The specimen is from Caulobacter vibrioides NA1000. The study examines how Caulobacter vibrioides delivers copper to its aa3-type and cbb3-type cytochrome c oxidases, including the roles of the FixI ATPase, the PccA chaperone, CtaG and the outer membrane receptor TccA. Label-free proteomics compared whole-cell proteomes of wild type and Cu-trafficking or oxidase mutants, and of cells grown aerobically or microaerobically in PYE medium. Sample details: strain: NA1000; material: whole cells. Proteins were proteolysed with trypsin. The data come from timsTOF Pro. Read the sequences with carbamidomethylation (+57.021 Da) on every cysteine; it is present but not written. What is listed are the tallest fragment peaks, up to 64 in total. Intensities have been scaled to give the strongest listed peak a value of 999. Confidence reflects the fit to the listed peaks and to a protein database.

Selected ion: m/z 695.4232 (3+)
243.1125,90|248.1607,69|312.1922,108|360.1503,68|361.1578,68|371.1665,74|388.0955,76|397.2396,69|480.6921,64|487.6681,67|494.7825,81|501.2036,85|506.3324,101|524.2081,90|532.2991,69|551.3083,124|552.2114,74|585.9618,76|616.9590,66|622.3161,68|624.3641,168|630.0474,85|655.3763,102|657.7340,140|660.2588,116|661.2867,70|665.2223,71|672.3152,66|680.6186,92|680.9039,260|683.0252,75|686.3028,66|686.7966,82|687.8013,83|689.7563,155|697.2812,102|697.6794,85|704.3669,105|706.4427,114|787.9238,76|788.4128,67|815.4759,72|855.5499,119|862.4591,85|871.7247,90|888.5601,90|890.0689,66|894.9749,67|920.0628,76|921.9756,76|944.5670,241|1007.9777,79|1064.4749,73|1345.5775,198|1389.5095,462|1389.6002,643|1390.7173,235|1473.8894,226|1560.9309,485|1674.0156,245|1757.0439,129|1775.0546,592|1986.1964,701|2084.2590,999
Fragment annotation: y2 248.1607 | internal PLT 312.1922 | b5-H2O 506.3324 | y11 2+ 624.3641 | y17 3+ 630.0474 | y12 2+ 680.9039 | parent-NH3 3+ 689.7563 | b7-H2O 706.4427 | y7 855.5499 | y17 2+ 944.5670 | y13 1473.8894 | y14 1560.9309 | y15 1674.0156 | y16-H2O 1757.0439 | y16 1775.0546 | parent 2084.2590
Best candidate: VPLTLSLLSPAHRPIQITK (confident, 99%)
PTMs: none; Monoisotopic mass: 2083.2517 Da; Bonds covered: 9 of 18; Taxon: Caulobacter vibrioides